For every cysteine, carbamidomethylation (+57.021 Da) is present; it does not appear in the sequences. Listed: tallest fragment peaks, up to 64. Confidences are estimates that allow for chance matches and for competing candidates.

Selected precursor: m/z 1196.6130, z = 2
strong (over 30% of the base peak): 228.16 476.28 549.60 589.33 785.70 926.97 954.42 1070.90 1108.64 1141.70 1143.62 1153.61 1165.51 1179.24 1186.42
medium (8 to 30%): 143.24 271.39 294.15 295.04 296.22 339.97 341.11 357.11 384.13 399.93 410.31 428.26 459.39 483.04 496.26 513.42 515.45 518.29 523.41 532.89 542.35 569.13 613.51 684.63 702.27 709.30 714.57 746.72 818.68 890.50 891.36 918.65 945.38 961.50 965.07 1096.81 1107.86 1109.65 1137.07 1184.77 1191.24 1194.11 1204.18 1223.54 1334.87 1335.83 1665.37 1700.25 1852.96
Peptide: LGGLEAPFGTDLIFAADDLPGFR 0.90
Mods: none; Elemental formula: C111H166N26O33; Bonds covered: 8 of 22; Protein's organism: Methylorubrum extorquens; Residues whose order the peaks leave open: L1-G3, E5-D11, A16-D18, P20-R23
Assignments: 476.28 is y4 | 589.33 is y5 | 228.16 is b3 | 1108.64 is y10 | 1153.61 is b12-H2O | 961.50 is y9 | 1334.87 is y12 | 1109.65 is y10 iso1 | 890.50 is y8 | 523.41 is b6-H2O | 341.11 is b4 | 143.24 is a2 | 513.42 is a6

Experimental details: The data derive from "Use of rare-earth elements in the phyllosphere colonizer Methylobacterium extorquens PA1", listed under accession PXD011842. The sample was prepared from Methylorubrum extorquens PA1. Conditions of this sample: strain: PA1; material: bacterial cells. Protease used: trypsin. These are HCD spectra acquired on Orbitrap Fusion. Fragment masses are of low resolution, good to about 0.5 m/z.